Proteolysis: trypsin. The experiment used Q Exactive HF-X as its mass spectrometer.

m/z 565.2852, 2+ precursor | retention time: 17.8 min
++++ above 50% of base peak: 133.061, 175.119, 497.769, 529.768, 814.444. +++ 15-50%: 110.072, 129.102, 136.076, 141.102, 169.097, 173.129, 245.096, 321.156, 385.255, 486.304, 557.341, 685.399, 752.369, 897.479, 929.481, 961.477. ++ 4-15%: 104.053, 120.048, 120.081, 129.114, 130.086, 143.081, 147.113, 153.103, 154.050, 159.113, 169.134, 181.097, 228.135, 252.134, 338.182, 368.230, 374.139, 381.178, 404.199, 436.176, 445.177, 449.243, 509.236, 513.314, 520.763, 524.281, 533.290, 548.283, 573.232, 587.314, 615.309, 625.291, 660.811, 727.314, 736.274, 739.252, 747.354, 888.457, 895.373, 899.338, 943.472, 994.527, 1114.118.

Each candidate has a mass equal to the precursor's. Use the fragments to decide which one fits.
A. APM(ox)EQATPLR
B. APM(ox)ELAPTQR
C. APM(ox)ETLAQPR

(A)

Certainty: 0.99
Peak assignments: 104.05 (M immonium), 129.11 (R immonium), 141.10 (a2), 169.10 (b2), 175.12 (y1), 245.10 (int PM(ox)), 252.13 (b3-CH4SO), 368.23 (y3-NH3), 374.14 (int PM(ox)E), 381.18 (b4-CH4SO), 385.26 (y3), 445.18 (b4), 486.30 (y4), 497.77 (y9-CH4SO^2), 509.24 (b5-CH4SO), 520.76 (y9-H2O^2), 529.77 (y9^2), 533.29 (precursor-CH4SO^2), 557.34 (y5), 573.23 (b5), 685.40 (y6), 727.31 (b7-H2O), 814.44 (y7), 897.48 (y8-CH4SO), 943.47 (y8-H2O), 961.48 (y8), 994.53 (y9-CH4SO)